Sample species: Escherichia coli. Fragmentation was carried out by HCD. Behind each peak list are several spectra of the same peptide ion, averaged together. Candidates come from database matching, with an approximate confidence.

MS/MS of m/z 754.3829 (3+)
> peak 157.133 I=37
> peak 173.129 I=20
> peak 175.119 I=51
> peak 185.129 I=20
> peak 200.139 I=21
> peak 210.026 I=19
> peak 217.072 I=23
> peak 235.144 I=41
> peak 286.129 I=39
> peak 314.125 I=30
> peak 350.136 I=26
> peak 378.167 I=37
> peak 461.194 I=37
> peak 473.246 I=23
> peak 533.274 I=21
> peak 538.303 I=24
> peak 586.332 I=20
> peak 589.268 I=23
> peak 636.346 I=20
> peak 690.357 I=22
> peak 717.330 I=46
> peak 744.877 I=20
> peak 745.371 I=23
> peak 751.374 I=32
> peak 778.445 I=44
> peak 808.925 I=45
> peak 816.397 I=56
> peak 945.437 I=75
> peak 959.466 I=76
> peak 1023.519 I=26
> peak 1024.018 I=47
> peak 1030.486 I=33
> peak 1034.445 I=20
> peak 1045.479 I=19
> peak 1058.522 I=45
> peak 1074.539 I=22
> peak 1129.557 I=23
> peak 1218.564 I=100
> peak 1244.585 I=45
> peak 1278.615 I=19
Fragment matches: 175.119 -> y_1, 1024.018 -> y_18^2, 1074.539 -> y_19^2
Possible peptides:
1. ITKGEDLREQ[Deamidated]GYMGLHTVGR (50%)
2. ITKGEDLR[Deamidated]EQGYMGLHTVGR (5%)